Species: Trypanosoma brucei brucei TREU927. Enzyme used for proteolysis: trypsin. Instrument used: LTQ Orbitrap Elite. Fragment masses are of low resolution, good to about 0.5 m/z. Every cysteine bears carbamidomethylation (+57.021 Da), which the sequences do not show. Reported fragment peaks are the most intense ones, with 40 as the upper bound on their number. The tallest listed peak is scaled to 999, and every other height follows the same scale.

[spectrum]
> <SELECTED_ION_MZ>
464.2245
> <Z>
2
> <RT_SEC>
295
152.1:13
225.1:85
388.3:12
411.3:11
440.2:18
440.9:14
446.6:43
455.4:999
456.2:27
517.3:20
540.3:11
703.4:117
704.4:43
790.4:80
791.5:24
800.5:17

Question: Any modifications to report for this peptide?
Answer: Nope.

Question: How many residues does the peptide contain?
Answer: It contains 7 residues.

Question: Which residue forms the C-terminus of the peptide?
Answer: Arginine [R].

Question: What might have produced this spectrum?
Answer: HSWEVNR - 0.99

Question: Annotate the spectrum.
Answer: b2 225.1 | y3 388.3 | precursor-H2O^2+ 455.4 | b4 540.3 | y5 703.4 | y5 isotope 704.4 | y6 790.4 | y6 isotope 791.5